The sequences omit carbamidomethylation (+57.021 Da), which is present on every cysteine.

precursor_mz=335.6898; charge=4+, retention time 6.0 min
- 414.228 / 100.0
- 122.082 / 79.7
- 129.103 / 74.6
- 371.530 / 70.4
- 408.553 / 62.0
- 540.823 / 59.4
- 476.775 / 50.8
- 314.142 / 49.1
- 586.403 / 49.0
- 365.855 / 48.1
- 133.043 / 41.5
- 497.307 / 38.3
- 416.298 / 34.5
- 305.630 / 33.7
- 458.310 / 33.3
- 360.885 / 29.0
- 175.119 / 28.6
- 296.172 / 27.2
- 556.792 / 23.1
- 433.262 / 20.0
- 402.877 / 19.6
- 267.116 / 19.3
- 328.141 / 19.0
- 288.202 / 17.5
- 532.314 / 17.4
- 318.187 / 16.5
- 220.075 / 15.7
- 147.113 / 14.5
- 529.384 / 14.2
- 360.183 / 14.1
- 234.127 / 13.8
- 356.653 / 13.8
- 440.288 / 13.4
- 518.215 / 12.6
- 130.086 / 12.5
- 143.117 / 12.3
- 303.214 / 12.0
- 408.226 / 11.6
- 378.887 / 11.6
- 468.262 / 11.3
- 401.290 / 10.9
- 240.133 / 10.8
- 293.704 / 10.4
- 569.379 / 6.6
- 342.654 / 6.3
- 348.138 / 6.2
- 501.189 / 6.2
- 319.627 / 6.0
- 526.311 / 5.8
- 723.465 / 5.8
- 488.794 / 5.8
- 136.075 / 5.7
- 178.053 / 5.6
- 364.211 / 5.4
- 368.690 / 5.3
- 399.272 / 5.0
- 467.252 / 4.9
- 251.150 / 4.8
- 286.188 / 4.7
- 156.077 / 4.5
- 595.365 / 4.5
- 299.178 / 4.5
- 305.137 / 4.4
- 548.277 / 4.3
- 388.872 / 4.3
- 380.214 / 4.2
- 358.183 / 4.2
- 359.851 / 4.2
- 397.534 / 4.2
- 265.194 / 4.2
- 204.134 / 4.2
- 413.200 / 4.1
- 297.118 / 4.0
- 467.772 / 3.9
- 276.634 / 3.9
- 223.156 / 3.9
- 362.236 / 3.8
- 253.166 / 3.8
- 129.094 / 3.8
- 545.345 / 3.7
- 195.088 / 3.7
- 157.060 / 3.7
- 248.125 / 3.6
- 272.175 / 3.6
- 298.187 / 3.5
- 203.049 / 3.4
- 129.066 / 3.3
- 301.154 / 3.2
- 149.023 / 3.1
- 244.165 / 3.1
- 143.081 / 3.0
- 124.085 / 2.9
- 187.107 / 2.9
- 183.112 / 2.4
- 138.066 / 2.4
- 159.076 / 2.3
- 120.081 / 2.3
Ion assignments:
y1 +K	147.113
y2 +R	303.214
y3 +I	416.298
y4 +L	529.384
y4^2	265.194
y5 +G	586.403
y5^2	293.704
y6 +H	723.465
y6^2	362.236
y7^2 +R	440.288
y8^2 +N	497.307
y9^2 +S	540.823
y9^3	360.885
y10^3 +C	414.228
y1-18	129.103
y1-17	130.086
y2-17	286.188
y3-17	399.272
y5-17	569.379
y8-17^2	488.794
y9-17^2	532.314
internal-SNR	358.183
internal-CSNR	518.215
Imm-C(cam)	133.043
Best candidate: VCSNRHGLIRK
Conf.: near certain, 99%
Mass error: -0.1 ppm
Protein: Small ribosomal subunit protein uS14 (Rps29, P62274)
Organism: Mus musculus
Order taken from the database: none

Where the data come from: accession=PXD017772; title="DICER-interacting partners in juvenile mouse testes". The material is from Mus musculus. The sample: material: testis lysate; time: 17-18 days postpartum; treatment: anti-DICER immunoprecipitation; extract: immunoprecipitate, on-bead trypsin digest. Proteins were subjected to digestion with trypsin. Instrument and fragmentation method: Q Exactive HF-X, HCD.